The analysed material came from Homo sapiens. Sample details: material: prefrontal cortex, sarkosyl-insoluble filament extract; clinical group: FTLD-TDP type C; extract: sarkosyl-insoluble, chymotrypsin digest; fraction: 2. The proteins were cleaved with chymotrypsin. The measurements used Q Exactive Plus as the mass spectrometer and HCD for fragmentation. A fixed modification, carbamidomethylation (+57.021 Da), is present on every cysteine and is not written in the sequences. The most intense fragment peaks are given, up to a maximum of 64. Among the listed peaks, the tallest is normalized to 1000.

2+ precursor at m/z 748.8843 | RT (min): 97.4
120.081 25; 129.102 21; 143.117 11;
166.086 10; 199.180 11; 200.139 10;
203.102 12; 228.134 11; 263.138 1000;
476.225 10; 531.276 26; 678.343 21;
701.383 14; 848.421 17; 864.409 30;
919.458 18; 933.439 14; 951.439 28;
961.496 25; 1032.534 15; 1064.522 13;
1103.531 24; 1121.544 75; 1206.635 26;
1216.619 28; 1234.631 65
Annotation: y1 +F at 166.086 | y2 +P at 263.138 | b2 +TT at 203.102 | b5 +AKE at 531.276 | b6 +F at 678.343 | b8 +AD at 864.409 | b9 +S at 951.439 | b9^2+ at 476.225 | b10 +L at 1064.522 | b11 +G at 1121.544 | b12 +I at 1234.631 | b11-18 at 1103.531 | b12-18 at 1216.619 | a12 at 1206.635 | int AK at 200.139 | imm. F at 120.081
Top hit: TTAKEFADSLGIPF (prob. 0.99)
Formula: C69H105N15O22 | Precursor mass error: -1.2 ppm | Bonds covered: 9 of 13 | Order taken from the database: A3-E5, A7-D8